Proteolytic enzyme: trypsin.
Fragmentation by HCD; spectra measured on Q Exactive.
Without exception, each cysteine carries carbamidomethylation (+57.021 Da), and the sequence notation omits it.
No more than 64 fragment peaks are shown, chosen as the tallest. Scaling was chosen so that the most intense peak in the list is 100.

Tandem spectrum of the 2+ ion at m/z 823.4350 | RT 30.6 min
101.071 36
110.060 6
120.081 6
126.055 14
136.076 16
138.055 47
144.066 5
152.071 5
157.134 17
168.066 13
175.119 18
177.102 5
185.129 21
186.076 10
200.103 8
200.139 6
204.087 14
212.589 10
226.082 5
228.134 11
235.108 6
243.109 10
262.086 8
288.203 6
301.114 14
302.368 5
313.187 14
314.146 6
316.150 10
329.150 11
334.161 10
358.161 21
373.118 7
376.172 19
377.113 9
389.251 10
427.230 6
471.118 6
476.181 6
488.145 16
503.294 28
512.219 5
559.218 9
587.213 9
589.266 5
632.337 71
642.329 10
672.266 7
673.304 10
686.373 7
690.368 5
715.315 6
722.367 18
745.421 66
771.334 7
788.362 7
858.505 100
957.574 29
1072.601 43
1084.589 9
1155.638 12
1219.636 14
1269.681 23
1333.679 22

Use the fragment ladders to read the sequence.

From precursor m/z 823.4350 and charge 2+, the neutral mass comes to 1644.855 Da.

y series, read from the C-terminus, beginning at water plus a proton (19.018):
y1 175.119: +156.101 = R
y2 288.203: +113.084 = L/I
y3 389.251: +101.048 = T
y4 503.294: +114.043 = N
y5 632.337: +129.043 = E
y6 745.421: +113.084 = L/I
y7 858.505: +113.084 = L/I
y8 957.574: +99.069 = V
y9 1072.601: +115.027 = D
y10 1219.636: +147.035 = M(+15.99)
y11 1333.679: +114.043 = N
Final y -> MH+: 312.18 = a gap consistent with R + R

The b series goes from the N-terminus, and its starting value is a proton (1.007):
b2 185.129: +184.122 = a gap that could be A + L/I
b3 313.187: +128.058 = Q
b4 427.230: +114.043 = N
b? 788.362: +361.132 = a gap (residues unknown)

Result: (184.122 Da)QNM[Oxidation]DVLLENTLR, incomplete where a mass is shown. Mass does not tell L from I, so L stands for either.

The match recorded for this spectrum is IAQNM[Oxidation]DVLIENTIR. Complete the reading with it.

184.122 = IA (calculated 184.121)
Its calculated mass is 1644.851 Da, and the precursor gives 1644.855.

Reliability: high, 99%
Assigned peaks: [(101.071, "Imm-Q"), (157.134, "a2"), (175.119, "y1"), (185.129, "b2"), (200.103, "int. AQ"), (243.109, "int. QN"), (262.086, "int. NM[Oxidation]"), (288.203, "y2"), (313.187, "b3"), (314.146, "int. AQN"), (377.113, "int. NM[Oxidation]D"), (389.251, "y3"), (427.230, "b4"), (476.181, "int. NM[Oxidation]DV"), (503.294, "y4"), (632.337, "y5"), (672.266, "b6-17"), (722.367, "y12-18(2+)"), (745.421, "y6"), (771.334, "b7-17"), (788.362, "b7"), (858.505, "y7"), (957.574, "y8"), (1072.601, "y9"), (1155.638, "y10-64"), (1219.636, "y10"), (1269.681, "y11-64"), (1333.679, "y11")]